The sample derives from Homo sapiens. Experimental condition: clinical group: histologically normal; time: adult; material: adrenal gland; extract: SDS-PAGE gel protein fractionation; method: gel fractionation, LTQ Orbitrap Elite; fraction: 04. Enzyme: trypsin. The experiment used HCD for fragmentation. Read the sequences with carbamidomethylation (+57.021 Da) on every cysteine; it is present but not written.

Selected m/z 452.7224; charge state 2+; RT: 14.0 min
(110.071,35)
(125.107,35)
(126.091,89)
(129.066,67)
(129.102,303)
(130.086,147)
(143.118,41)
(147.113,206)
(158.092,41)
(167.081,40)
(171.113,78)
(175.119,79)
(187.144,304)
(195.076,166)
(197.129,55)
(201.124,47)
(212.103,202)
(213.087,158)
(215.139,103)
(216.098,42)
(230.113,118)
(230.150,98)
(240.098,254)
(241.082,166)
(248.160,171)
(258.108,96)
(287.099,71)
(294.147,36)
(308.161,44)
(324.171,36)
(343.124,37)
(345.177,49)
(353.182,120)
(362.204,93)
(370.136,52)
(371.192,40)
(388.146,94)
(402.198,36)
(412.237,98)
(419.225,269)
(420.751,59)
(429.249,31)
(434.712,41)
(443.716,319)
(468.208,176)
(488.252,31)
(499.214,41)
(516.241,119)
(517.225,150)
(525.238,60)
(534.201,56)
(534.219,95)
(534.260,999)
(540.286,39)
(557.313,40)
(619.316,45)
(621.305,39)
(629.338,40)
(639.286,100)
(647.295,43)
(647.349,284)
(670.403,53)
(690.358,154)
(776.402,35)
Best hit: QELN[Deamidated]GNTK, 0.99
PTMs: deamidation on N4
Molecular formula: C36H61N11O16
Share of listed intensity explained: 44%
Cleavages seen: 6 of 7
Protein: Apolipoprotein B-100 (APOB, P04114)
Position in protein: 3442-3449
Species: Homo sapiens
Measured neutral mass: 903.430 Da
Residues whose order the peaks leave open: Q1-E2
Identified fragments:
ion	m/z
y(1)+	147.113
y(2)+	248.160
y(3)+	362.204
y(4)+	419.225
y(6)++	324.171
b(2)+	258.108
b(3)+	371.192
y(1)-H2O+	129.102
y(1)-NH3+	130.086
y(2)-H2O+	230.150
y(3)-NH3+	345.177
y(4)-NH3+	402.198
y(5)-H2O+	516.241
y(5)-NH3+	517.225
b(2)-H2O+	240.098
b(2)-NH3+	241.082
b(3)-H2O+	353.182
b(4)-H2O+	468.208
a(2)+	230.113
parent-H2O++	443.716
NT internal	216.098
N[Deamidated]GN internal	287.099
N[Deamidated]GNT internal	388.146